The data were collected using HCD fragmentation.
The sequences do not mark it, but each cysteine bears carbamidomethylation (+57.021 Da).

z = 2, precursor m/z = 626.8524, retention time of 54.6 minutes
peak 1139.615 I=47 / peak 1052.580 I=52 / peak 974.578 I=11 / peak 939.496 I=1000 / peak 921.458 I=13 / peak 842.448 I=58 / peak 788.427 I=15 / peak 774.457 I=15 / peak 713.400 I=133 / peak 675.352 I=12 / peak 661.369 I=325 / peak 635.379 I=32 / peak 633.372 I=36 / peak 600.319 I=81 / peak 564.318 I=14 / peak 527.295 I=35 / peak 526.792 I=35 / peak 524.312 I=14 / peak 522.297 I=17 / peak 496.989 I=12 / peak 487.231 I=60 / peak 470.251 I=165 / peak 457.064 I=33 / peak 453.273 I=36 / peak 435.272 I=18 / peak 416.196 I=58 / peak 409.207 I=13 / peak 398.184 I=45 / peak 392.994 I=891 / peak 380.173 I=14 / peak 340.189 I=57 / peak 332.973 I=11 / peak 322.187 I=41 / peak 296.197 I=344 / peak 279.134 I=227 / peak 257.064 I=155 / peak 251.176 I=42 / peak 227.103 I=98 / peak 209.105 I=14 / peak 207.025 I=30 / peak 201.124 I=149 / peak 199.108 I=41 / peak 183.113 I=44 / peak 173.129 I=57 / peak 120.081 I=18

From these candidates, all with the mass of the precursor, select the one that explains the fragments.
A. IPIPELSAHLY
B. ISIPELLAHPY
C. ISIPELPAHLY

Answer: B (ISIPELLAHPY). Tally of matched b and y ions: 1 for A, 13 for B and 9 for C.

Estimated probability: 0.99
Fragment assignments: y2 +PY 279.134 | y3 +H 416.196 | y4 +A 487.231 | y5 +L 600.319 | y6 +L 713.400 | y7 +E 842.448 | y8 +P 939.496 | y8++ 470.251 | y9 +I 1052.580 | y9++ 526.792 | y10 +S 1139.615 | b2 +IS 201.124 | b9 974.578 | y3-H2O 398.184 | b2-H2O 183.113 | b3-H2O 296.197 | b5-H2O 522.297 | b6-H2O 635.379 | a2 173.129 | int(PE-CO) 199.108 | int(AH) 209.105 | int(PE) 227.103 | int(LAH) 322.187 | int(IPE) 340.189 | int(LLAH) 435.272 | int(IPEL) 453.273 | int(PELLA) 524.312 | int(PELLAH) 661.369 | y9++ 13C 527.295